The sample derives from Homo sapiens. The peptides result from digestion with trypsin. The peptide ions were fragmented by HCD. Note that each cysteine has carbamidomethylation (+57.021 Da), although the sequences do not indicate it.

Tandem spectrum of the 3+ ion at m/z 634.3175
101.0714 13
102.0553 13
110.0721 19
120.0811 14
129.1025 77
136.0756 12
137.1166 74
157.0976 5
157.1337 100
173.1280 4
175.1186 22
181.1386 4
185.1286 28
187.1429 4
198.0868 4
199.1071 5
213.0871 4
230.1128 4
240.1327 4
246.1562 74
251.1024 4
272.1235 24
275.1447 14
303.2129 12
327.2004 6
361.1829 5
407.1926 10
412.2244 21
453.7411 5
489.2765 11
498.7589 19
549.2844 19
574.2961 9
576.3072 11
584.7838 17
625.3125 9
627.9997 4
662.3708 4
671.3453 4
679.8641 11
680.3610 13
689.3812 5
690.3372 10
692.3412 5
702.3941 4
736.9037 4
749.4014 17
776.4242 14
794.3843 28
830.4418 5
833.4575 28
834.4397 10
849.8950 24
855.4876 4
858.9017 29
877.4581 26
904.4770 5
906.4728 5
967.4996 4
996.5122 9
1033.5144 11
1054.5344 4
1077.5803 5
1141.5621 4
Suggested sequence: AIEGFNQSSHQKNVDAR
Assignment confidence: very high
Runners-up: none
Formula: C79H125N27O28 | Taxon: Homo sapiens
Peaks accounted for: {"175.1186": "y1", "246.1562": "y2", "361.1829": "y3", "574.2961": "y5", "702.3941": "y6", "830.4418": "y7", "967.4996": "y8", "1054.5344": "y9", "1141.5621": "y10", "692.3412": "y12(2+)", "794.3843": "y14(2+)", "858.9017": "y15(2+)", "185.1286": "b2", "849.8950": "y15-18(2+)", "157.1337": "a2", "101.0714": "Imm-Q", "102.0553": "Imm-E", "110.0721": "Imm-H", "120.0811": "Imm-F"}